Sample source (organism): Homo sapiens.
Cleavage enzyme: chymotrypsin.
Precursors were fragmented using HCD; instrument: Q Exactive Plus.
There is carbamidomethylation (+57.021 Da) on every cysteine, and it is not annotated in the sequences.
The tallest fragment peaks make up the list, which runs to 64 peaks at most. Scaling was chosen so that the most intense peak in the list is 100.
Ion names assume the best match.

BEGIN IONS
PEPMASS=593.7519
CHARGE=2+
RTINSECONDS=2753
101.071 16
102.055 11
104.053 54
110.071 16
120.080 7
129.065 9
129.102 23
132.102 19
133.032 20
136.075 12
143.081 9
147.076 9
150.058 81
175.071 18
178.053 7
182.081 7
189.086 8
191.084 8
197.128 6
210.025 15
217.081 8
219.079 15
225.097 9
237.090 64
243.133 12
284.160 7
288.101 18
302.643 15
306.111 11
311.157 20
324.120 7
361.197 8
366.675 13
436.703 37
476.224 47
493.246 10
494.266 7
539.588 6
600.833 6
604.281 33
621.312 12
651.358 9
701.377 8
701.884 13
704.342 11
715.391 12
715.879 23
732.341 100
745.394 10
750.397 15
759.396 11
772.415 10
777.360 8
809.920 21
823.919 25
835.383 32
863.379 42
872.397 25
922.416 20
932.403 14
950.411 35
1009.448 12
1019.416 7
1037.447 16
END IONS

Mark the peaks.
150.06 is y1+ +M, 237.09 is y2+ +S, 324.12 is y3+ +S, 361.20 is b3+ +RGF, 476.22 is b4+ +D, 604.28 is b5+ +Q, 302.64 is b5++, 732.34 is b6+ +Q, 366.68 is b6++, 863.38 is b7+ +M, 950.41 is b8+ +S, 1037.45 is b9+ +S, 219.08 is y2-H2O+, 306.11 is y3-H2O+, 932.40 is b8-H2O+, 704.34 is a6+, 835.38 is a7+, 922.42 is a8+, 1009.45 is a9+, 147.08 is internal SS-CO, 175.07 is internal SS, 101.07 is Imm-Q, 104.05 is Imm-M, 120.08 is Imm-F

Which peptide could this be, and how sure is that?
1) RGFDQQMSSM (near certain, 99%)

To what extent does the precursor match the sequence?
The calculated value is m/z 593.7526, and the resulting error is -1.2 ppm.

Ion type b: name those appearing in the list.
b3, b4, b5, b6, b7, b8 and b9.